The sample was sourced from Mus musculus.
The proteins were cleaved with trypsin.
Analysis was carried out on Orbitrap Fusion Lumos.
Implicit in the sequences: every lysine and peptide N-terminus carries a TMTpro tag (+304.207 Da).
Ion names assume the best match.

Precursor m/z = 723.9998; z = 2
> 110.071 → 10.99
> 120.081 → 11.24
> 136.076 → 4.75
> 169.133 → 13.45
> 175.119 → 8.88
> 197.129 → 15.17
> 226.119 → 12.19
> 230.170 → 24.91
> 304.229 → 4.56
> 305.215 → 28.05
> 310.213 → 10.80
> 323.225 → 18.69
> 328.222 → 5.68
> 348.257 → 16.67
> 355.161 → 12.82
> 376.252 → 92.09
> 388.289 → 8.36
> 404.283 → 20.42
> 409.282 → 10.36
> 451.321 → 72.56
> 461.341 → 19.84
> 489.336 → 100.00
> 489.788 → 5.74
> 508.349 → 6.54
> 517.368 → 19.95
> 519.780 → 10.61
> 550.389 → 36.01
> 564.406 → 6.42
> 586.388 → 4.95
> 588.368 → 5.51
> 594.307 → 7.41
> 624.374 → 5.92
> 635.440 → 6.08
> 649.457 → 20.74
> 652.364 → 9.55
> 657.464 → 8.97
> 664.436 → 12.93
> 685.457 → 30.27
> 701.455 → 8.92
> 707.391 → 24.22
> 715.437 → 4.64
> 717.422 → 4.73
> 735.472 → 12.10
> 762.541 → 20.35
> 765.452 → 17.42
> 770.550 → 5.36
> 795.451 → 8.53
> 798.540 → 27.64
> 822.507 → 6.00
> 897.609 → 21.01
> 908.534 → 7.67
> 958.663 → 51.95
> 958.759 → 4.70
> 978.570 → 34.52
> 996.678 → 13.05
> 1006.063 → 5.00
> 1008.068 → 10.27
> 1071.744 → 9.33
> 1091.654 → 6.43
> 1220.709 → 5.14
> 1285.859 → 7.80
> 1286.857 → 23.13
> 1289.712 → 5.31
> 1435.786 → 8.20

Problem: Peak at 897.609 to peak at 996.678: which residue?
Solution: A gap of 99.069 fits valine (V), residue mass 99.068.

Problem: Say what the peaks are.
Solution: 169.13 (internal PV-28), 197.13 (internal PV), 305.22 (whole tag), 310.21 (internal LPV), 348.26 (a1), 376.25 (b1), 409.28 (internal PVLV), 451.32 (y1), 461.34 (a2), 489.34 (b2), 508.35 (internal PVLVV), 550.39 (y2), 586.39 (b3), 649.46 (y3), 657.46 (a4), 685.46 (b4), 762.54 (y4), 770.55 (a5), 798.54 (b5), 897.61 (b6), 958.66 (y6), 996.68 (b7), 1071.74 (y7)

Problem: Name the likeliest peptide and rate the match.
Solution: {"ALPVLVVK": 0.99}

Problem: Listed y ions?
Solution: y1, y2, y3, y4, y6 and y7.

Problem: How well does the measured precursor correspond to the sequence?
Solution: The mass error is +1.4 ppm, as the calculated m/z is 723.9988.

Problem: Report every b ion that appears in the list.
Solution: b1, b2, b3, b4, b5, b6 and b7.